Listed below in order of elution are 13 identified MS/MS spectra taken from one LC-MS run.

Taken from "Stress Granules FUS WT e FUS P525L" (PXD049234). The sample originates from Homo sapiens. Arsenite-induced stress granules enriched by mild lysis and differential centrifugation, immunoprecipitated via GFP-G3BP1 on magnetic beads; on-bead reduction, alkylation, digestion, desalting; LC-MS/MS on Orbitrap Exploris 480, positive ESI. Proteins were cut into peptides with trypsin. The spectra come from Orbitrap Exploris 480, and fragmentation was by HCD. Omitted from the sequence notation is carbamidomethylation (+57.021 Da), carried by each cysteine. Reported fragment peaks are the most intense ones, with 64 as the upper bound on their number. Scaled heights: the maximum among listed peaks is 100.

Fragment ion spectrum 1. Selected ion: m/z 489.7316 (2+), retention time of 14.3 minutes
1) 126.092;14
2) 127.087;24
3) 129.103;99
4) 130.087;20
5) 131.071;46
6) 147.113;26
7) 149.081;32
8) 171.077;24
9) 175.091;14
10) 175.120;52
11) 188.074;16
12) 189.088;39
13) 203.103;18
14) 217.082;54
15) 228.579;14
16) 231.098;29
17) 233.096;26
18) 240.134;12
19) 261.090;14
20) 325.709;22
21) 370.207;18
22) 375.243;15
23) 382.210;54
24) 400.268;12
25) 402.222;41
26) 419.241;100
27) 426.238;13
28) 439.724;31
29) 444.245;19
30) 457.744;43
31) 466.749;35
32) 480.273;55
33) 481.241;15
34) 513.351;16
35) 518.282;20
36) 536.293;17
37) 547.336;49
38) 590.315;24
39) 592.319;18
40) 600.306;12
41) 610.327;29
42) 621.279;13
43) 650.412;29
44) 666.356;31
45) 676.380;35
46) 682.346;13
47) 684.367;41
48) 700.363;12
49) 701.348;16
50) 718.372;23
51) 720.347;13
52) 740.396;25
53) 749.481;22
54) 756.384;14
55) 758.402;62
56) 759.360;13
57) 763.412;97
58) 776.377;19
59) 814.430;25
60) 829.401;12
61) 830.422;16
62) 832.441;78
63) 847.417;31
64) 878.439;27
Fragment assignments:
129.103  y1-H2O
130.087  y1-NH3
147.113  y1
233.096  a2
261.090  b2
590.315  y5
700.363  y6-H2O
701.348  y6-NH3
718.372  y6
829.401  y7-H2O
847.417  y7
Call: MEQSNLEK, fairly high, 90%

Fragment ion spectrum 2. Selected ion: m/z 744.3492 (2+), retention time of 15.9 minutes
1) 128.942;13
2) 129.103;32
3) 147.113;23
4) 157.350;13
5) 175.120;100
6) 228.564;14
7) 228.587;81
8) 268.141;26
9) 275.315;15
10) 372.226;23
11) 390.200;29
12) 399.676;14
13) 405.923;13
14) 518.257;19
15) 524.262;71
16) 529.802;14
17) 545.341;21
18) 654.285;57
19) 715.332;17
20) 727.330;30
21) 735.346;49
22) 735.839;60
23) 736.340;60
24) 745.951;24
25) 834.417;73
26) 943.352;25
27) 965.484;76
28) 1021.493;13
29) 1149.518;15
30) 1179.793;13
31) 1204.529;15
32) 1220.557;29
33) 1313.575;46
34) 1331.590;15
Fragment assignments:
175.120  y1
268.141  b2
545.341  y4
654.285  b6
735.346  prec-H2O^2
735.839  prec-NH3^2
736.340  prec-NH3^2 isotope
834.417  y6
943.352  b8
1149.518  y9
1220.557  y10
1313.575  b11
Call: [-17.0265]-QRAEADCEKLER, fairly high, 90%

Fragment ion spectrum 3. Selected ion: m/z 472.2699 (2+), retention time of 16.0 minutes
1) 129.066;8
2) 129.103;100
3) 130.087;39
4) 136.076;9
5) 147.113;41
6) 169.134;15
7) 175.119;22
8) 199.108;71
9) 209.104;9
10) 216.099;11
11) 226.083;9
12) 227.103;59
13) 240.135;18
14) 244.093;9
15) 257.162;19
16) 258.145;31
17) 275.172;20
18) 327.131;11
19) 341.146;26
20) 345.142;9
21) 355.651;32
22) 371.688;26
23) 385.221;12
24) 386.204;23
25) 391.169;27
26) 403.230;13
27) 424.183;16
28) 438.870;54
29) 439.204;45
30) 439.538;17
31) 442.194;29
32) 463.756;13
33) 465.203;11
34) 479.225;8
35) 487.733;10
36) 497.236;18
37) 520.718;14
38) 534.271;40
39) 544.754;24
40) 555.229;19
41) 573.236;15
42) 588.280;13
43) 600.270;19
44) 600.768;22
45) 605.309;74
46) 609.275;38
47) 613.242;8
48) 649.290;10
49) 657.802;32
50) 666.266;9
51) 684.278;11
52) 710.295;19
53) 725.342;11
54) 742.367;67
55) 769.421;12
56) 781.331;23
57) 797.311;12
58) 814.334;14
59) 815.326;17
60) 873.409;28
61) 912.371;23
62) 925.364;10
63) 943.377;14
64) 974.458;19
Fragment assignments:
175.119  y1
240.135  b2-NH3
257.162  b2
385.221  b3
463.756  prec-NH3^2
769.421  b7
Call: KQQAALER, fairly high, 85%

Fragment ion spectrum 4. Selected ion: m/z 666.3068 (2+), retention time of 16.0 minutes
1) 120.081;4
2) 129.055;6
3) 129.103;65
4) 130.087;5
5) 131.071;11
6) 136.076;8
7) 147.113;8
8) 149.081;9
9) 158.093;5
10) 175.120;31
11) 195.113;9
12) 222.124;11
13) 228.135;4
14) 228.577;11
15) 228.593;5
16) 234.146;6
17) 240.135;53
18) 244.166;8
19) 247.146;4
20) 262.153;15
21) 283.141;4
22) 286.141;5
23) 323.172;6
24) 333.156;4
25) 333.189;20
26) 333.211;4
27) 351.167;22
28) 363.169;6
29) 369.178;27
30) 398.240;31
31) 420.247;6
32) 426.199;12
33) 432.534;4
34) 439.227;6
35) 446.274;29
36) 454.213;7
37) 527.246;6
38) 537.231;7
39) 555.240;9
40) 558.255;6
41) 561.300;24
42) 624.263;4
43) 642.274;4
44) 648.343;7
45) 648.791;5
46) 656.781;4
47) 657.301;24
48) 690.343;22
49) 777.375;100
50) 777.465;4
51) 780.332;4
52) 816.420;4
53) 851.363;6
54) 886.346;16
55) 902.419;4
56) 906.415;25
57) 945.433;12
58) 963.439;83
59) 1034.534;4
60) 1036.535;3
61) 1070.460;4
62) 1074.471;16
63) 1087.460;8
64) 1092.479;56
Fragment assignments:
158.093  y1-NH3
175.120  y1
222.124  b2-H2O
240.135  b2
262.153  y2
333.189  y3
351.167  b3-H2O
369.178  b3
426.199  b4
446.274  y4
527.246  a5
537.231  b5-H2O
555.240  b5
561.300  y5
624.263  b6-H2O
642.274  b6
657.301  prec-H2O^2
690.343  y6
777.375  y7
886.346  b8
906.415  y8
945.433  y9-H2O
963.439  y9
1070.460  b10
1074.471  y10-H2O
1092.479  y10
Call: [-17.0265]-QKEGESEDLASR, high, 99%

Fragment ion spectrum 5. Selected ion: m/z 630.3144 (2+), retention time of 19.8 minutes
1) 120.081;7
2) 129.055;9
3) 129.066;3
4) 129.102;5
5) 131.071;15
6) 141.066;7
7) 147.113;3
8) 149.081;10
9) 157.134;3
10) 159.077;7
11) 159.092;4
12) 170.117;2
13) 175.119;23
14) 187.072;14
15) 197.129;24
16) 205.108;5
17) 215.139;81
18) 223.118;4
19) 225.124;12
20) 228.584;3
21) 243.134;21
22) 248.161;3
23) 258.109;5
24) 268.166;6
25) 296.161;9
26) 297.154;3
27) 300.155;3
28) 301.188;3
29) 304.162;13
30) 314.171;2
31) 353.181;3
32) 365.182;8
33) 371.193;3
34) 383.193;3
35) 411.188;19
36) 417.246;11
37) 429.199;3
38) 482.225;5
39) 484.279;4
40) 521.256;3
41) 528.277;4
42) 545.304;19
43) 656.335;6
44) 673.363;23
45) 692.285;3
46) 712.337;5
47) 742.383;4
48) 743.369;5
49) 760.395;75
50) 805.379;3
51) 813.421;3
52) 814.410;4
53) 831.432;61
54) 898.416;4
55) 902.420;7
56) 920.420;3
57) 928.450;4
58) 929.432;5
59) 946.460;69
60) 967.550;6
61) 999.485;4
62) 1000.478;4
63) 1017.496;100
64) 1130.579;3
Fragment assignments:
141.066  AS-H2O internal
159.077  AS internal
175.119  y1
187.072  AD internal
215.139  a2
225.124  b2-H2O
243.134  b2
258.109  ADA internal
296.161  b3-H2O
300.155  LAD internal
304.162  y2
314.171  b3
353.181  QLE-H2O internal
371.193  QLE internal
411.188  b4-H2O
417.246  y3
429.199  b4
482.225  b5-H2O
528.277  y4-NH3
545.304  y4
656.335  y5-NH3
673.363  y5
742.383  y6-H2O
743.369  y6-NH3
760.395  y6
813.421  y7-H2O
814.410  y7-NH3
831.432  y7
928.450  y8-H2O
929.432  y8-NH3
946.460  y8
999.485  y9-H2O
1000.478  y9-NH3
1017.496  y9
1130.579  y10
Call: ELADASQQLER, high, 99%

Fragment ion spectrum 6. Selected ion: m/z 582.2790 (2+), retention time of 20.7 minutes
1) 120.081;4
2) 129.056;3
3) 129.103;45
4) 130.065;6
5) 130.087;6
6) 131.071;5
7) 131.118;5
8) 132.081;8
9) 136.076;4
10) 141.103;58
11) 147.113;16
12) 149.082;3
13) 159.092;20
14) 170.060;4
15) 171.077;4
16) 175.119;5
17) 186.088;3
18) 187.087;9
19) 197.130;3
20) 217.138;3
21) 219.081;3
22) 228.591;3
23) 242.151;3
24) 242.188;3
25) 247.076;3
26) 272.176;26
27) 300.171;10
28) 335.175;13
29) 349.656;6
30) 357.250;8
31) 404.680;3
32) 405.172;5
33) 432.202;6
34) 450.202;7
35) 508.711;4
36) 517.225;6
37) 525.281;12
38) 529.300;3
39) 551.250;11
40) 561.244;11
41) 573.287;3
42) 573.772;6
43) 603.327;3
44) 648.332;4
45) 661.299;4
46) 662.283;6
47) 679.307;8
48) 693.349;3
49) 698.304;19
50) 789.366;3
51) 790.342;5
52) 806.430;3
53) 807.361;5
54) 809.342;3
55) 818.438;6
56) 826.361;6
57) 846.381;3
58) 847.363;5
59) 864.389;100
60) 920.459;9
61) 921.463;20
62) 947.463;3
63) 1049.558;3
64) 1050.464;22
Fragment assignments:
129.103  y1-H2O
130.087  y1-NH3
147.113  y1
159.092  imm. W
186.088  GQ internal
272.176  a2
300.171  b2
335.175  y3
450.202  y4
517.225  y9-NH3^2
551.250  y5
573.772  prec-NH3^2
661.299  y6-H2O
662.283  y6-NH3
679.307  y6
790.342  y7-NH3
807.361  y7
846.381  y8-H2O
847.363  y8-NH3
864.389  y8
1050.464  y9
Call: IWGQQTDGMK, high, 99%

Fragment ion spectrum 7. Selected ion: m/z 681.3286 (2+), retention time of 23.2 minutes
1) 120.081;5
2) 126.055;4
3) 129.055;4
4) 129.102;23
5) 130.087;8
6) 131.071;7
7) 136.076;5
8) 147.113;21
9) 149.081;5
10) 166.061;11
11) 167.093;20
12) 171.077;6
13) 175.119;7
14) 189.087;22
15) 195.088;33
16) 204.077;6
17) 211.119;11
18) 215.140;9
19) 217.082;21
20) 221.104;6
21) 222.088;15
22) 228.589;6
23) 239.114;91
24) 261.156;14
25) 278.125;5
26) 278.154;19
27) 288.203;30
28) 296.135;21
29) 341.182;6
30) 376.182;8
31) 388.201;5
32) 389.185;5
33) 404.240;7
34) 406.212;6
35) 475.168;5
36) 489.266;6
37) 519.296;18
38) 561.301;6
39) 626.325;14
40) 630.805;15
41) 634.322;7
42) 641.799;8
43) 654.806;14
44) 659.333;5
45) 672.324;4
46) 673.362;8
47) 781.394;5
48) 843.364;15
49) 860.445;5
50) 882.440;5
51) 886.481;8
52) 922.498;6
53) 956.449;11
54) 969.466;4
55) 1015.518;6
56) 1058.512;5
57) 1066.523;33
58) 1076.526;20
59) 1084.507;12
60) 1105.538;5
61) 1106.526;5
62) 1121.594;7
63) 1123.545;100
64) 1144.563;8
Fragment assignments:
120.081  imm. F
129.102  y1-H2O
130.087  y1-NH3
147.113  y1
167.093  HG-CO internal
171.077  ST-H2O internal
189.087  ST internal
195.088  HG internal
211.119  a2
221.104  b2-H2O
239.114  b2
278.125  b3-H2O
278.154  y2
296.135  b3
388.201  y3-H2O
389.185  y3-NH3
406.212  y3
519.296  y4
630.805  y11^2
634.322  y5
672.324  prec-H2O^2
781.394  y6
843.364  b8
882.440  y7
956.449  b9
969.466  y8
1066.523  y9
1084.507  b10
1105.538  y10-H2O
1106.526  y10-NH3
1123.545  y10
Call: THGPSTFDLQMK, high, 99%

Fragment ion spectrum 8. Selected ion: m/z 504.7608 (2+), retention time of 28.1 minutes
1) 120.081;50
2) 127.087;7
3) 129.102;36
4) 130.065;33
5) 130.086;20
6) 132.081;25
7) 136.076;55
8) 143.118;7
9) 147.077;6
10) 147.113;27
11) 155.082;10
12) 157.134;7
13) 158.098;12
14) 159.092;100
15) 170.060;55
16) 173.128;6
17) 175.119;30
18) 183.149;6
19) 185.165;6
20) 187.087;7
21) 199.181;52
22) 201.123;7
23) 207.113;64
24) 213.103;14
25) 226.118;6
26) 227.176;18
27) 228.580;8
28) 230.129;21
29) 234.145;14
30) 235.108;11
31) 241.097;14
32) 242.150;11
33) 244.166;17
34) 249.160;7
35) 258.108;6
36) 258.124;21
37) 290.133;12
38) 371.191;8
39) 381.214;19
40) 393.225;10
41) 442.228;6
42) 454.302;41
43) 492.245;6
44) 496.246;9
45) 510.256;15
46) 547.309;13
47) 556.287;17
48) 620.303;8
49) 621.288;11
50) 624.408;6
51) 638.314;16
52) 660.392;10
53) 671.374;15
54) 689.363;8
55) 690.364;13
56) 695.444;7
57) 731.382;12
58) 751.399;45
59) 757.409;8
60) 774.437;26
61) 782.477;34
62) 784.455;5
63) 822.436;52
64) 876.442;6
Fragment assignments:
120.081  imm. F
129.102  y1-H2O
130.086  y1-NH3
147.113  y1
159.092  imm. W
230.129  a2
234.145  y2
258.124  b2
371.191  LQE internal
381.214  y3
442.228  ALQE internal
492.245  y4-H2O
496.246  prec-NH3^2
510.256  y4
620.303  y5-H2O
621.288  y5-NH3
638.314  y5
751.399  y6
822.436  y7
Call: WALQEFSK, high, 99%

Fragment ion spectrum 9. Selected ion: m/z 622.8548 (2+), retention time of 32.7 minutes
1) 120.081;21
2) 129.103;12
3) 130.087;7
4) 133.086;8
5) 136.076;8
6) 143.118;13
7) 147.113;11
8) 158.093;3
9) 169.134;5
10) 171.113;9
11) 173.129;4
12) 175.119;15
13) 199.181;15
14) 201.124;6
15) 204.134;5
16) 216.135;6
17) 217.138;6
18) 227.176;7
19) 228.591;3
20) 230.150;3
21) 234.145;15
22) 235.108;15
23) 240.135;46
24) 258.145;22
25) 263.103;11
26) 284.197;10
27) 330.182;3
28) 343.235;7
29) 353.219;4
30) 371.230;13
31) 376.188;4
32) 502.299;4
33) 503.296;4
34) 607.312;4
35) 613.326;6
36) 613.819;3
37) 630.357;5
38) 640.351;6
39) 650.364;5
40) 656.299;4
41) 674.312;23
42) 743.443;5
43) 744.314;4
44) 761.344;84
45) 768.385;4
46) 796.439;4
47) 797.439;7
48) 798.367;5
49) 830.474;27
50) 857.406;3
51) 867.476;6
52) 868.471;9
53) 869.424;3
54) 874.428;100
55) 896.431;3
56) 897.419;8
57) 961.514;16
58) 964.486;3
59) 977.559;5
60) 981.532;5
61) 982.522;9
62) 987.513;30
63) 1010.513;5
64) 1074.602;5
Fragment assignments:
129.103  y1-H2O
130.087  y1-NH3
143.118  a2
147.113  y1
171.113  b2
284.197  b3
371.230  y3-NH3
502.299  y4
613.326  y5-NH3
630.357  y5
743.443  y6
830.474  y7
961.514  y8
1074.602  y9
Call: GLLMSLQNQLK, high, 99%

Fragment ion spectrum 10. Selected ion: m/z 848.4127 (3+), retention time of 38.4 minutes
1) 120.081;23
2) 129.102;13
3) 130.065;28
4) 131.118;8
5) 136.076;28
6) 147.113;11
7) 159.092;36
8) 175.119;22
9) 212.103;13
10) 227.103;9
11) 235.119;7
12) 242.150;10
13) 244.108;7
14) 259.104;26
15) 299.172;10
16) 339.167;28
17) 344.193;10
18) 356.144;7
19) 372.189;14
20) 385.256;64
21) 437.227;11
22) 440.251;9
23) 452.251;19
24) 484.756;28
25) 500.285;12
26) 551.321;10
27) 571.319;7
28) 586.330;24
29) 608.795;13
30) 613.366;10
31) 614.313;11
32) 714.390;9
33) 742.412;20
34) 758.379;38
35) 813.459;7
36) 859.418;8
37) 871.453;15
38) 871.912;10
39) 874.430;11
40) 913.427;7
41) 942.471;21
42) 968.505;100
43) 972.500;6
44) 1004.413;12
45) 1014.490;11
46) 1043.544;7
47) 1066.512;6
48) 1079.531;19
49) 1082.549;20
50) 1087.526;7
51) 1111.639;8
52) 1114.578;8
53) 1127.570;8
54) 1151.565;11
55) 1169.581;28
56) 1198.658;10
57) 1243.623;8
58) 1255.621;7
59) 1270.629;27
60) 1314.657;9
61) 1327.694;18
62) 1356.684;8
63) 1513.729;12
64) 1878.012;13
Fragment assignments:
159.092  imm. W
175.119  y1
212.103  NP internal
227.103  PE internal
244.108  GW internal
259.104  b3
344.193  a4
356.144  PEE internal
372.189  b4
385.256  y3
484.756  y8^2
500.285  y4
613.366  y5
614.313  b6
742.412  y6
871.453  y7
913.427  b9-H2O
968.505  y8
1082.549  y9
1087.526  b11
1151.565  y10-H2O
1169.581  y10
1270.629  y11
1513.729  y13
Call: SGNLLETSEVGWTSNPEELDPIR, high, 99%

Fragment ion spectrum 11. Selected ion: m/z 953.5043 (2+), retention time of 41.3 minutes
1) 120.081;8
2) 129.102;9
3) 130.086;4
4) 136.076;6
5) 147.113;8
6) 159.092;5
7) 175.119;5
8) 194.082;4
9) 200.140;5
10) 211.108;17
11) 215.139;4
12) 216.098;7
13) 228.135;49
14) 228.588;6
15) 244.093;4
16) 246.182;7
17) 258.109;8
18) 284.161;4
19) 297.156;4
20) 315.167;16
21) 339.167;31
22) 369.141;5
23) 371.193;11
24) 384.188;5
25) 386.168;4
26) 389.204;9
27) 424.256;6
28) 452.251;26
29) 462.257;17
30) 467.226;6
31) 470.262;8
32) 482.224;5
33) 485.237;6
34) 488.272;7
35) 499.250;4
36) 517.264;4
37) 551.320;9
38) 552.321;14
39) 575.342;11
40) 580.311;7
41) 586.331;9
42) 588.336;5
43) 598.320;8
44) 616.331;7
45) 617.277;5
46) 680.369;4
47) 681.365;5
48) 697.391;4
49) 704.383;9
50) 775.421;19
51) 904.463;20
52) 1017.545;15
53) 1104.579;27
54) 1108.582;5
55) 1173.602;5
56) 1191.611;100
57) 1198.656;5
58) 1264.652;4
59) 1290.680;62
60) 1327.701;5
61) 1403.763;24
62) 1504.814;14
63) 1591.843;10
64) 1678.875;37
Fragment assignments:
129.102  y1-H2O
130.086  y1-NH3
147.113  y1
200.140  a2
211.108  b2-NH3
215.139  TL internal
216.098  QS internal
228.135  b2
246.182  y2
297.156  b3-H2O
315.167  b3
384.188  b4-H2O
389.204  SSTL internal
462.257  y4
485.237  b5-H2O
575.342  y5
588.336  a6
598.320  b6-H2O
616.331  b6
697.391  b7-H2O
704.383  y6
775.421  y7
904.463  y8
1017.545  y9
1104.579  y10
1173.602  y11-H2O
1191.611  y11
1290.680  y12
1403.763  y13
1504.814  y14
1591.843  y15
1678.875  y16
Call: VQSSTLVSSLEAELSEVK, high, 99%

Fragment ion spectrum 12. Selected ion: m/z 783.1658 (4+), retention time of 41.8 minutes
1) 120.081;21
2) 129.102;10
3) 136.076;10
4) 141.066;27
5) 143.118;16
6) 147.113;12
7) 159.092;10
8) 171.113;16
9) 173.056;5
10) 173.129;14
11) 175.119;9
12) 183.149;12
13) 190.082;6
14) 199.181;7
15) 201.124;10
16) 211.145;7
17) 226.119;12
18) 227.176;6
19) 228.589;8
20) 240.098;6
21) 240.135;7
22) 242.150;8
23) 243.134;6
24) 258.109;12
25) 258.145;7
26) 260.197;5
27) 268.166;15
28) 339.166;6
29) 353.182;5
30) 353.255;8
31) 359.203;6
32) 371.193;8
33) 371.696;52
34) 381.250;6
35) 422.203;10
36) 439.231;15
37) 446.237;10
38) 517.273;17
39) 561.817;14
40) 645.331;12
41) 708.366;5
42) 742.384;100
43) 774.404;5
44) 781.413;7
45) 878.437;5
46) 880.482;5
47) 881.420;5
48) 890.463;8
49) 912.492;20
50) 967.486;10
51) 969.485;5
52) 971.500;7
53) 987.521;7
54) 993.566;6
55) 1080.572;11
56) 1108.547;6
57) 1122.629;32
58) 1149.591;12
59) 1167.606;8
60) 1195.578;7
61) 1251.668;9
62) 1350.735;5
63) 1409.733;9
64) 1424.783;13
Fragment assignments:
143.118  LG-CO internal
171.113  LG internal
173.129  LS-CO internal
175.119  y1
183.149  PL-CO internal
201.124  LS internal
211.145  PL internal
226.119  PQ internal
240.098  QE-H2O internal
242.150  LQ internal
243.134  LE internal
258.109  QE internal
268.166  PLG internal
353.182  ELQ-H2O internal
359.203  y3
371.193  ELQ internal
371.696  y7^2
381.250  PLGL internal
422.203  b5-NH3
439.231  b5
446.237  y4
517.273  y5
561.817  y11^2
645.331  y6
708.366  b8
742.384  y7
878.437  b10-H2O
912.492  y9
967.486  b11
1080.572  b12
1122.629  y11
1149.591  b13-H2O
1167.606  b13
1251.668  y12
1350.735  y13
1409.733  b15
Call: GPGQVPTATSALSLELQEVEPLGLPQASPSR, high, 99%

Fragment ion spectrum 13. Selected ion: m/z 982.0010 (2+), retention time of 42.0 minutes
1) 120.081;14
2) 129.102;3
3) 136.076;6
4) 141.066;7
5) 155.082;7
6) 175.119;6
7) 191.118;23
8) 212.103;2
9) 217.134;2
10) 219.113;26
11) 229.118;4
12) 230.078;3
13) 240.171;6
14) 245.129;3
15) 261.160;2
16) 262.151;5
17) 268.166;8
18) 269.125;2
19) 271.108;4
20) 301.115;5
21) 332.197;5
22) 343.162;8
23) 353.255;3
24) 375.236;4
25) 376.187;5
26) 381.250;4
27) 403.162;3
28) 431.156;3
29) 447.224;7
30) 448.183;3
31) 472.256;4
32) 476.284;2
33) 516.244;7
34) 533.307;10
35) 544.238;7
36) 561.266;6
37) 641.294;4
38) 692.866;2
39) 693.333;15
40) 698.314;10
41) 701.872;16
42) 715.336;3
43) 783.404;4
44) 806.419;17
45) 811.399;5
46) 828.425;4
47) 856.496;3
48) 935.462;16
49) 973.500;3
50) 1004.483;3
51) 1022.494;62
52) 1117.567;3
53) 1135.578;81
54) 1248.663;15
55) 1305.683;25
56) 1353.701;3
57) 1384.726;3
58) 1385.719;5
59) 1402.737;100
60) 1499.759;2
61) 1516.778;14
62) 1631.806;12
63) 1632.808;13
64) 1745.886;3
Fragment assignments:
120.081  imm. F
155.082  PG internal
175.119  y1
191.118  a2
212.103  NP internal
219.113  b2
229.118  LD internal
230.078  DN internal
261.160  FL internal
262.151  y2
268.166  PGI internal
269.125  NPG internal
332.197  b3
343.162  LDN internal
375.236  y3
376.187  FLD internal
381.250  PGIL internal
403.162  ELC internal
447.224  b4
476.284  y4
533.307  y5
544.238  b5-NH3
561.266  b5
641.294  b6-NH3
692.866  y13-H2O^2
693.333  y6
698.314  b7-NH3
701.872  y13^2
715.336  b7
806.419  y7
811.399  b8-NH3
828.425  b8
935.462  y8
1004.483  y9-H2O
1022.494  y9
1117.567  y10-H2O
1135.578  y10
1248.663  y11
1305.683  y12
1384.726  y13-H2O
1385.719  y13-NH3
1402.737  y13
1499.759  y14-NH3
1516.778  y14
1631.806  y15
1632.808  y15 isotope
Call: AFLDNPGILSELCGTLSR, high, 99%